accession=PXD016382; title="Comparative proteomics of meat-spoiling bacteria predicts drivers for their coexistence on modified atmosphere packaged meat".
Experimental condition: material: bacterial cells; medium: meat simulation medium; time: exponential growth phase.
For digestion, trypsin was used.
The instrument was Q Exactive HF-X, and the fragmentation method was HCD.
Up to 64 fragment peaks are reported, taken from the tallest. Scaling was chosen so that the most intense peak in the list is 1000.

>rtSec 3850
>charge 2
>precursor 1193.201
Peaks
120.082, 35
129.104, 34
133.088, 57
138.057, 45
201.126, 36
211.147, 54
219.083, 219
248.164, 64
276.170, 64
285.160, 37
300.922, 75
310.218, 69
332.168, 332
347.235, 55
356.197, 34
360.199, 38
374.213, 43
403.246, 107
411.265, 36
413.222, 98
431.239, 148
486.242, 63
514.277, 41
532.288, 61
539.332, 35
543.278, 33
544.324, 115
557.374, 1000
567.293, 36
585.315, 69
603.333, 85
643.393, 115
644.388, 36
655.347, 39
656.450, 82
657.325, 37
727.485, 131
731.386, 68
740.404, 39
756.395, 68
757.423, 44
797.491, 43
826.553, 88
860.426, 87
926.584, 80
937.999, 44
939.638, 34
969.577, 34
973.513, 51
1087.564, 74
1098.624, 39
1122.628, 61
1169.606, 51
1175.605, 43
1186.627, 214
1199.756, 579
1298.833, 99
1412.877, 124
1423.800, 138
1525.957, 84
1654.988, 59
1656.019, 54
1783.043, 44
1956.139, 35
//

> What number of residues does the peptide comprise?
Length: 22 residues.

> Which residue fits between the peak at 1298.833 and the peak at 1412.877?
A residue mass of 114.043, that of asparagine (N), matches the observed gap of 114.044.

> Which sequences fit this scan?
AM(ox)LVTAQELNVPYIVAVPLVTK (confidence 0.99)

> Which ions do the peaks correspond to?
{"y1-H2O": 129.104, "internal VT": 201.126, "internal PL": 211.147, "b2": 219.083, "y2": 248.164, "internal VPL": 310.218, "b3": 332.168, "y3": 347.235, "internal M(ox)LV": 360.199, "internal PYI": 374.213, "a4": 403.246, "internal PLVT": 411.265, "b4-H2O": 413.222, "b4": 431.239, "b5-H2O": 514.277, "b5": 532.288, "internal PYIVA": 544.324, "y5": 557.374, "b6-H2O": 585.315, "b6": 603.333, "internal PYIVAV": 643.393, "y6": 656.450, "y7": 727.485, "b7": 731.386, "y8": 826.553, "b8": 860.426, "y9": 939.638, "y18-NH3^2+": 969.577, "b9": 973.513, "b10": 1087.564, "b11-CH4SO": 1122.628, "b11-NH3": 1169.606, "b11": 1186.627, "y11": 1199.756, "y12": 1298.833, "y13": 1412.877, "y14": 1525.957, "y15": 1654.988, "y16": 1783.043}